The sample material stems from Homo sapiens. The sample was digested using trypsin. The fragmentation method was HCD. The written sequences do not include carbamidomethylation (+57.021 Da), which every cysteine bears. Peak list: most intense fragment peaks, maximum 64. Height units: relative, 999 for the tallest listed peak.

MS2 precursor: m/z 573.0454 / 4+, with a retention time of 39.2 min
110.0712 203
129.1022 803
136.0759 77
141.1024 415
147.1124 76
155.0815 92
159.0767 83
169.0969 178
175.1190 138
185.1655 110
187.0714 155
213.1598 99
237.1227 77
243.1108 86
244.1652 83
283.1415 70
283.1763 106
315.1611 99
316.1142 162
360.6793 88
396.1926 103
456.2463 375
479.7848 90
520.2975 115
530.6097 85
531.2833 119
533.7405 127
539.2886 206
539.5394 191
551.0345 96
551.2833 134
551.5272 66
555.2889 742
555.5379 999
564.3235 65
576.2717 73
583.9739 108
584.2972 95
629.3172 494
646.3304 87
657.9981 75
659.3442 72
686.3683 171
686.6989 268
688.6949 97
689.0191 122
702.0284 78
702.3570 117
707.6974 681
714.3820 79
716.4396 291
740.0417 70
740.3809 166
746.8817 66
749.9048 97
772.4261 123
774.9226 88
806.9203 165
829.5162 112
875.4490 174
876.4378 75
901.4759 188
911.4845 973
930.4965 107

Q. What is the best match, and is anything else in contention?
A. APGGASVHNAM(ox)QLKPGKPNGWR
Assignment confidence: 0.99
Next best: none

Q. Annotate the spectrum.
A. [(175.1190, "y1 +R"), (629.3172, "y5"), (315.1611, "y5++"), (911.4845, "y8 +PGK"), (456.2463, "y8++"), (520.2975, "y9++ +K"), (714.3820, "y12++ +M(ox)QL"), (749.9048, "y13++ +A"), (806.9203, "y14++ +N"), (875.4490, "y15++ +H"), (583.9739, "y15+++"), (688.6949, "y19+++"), (707.6974, "y20+++ +G"), (740.0417, "y21+++ +P"), (555.2889, "y21++++"), (169.0969, "b2 +AP"), (283.1415, "b4 +GG"), (396.1926, "b9++"), (740.3809, "y6-NH3"), (774.9226, "y14-CH4SO++"), (141.1024, "a2"), (283.1763, "int. KPG"), (110.0712, "immonium H"), (555.5379, "y21++++ 13C")]